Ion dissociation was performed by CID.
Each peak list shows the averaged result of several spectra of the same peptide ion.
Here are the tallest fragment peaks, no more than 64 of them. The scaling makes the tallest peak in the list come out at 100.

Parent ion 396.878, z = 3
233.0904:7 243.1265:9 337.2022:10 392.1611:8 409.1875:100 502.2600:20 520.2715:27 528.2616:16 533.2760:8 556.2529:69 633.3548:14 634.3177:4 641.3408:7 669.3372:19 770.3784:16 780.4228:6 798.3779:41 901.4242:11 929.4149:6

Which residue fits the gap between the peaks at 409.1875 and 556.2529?
The difference is 147.0654, which corresponds to phenylalanine (F), residue mass 147.0684.

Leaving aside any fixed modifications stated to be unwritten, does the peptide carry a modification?
No.

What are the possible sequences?
RHDFIEMLK (almost certain)

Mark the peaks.
243.13 → int. IE
392.16 → b3-NH3
409.19 → b3
502.26 → y4-H2O
520.27 → y4
528.26 → a4
556.25 → b4
633.35 → y5
641.34 → a5
669.34 → b5
770.38 → a6
780.42 → y6
798.38 → b6
901.42 → a7
929.41 → b7

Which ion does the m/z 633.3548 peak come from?
m/z 633.3548 is due to y5, that is, the last 5 residues (IEMLK), charge 1+.

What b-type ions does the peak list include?
b3, b4, b5, b6 and b7.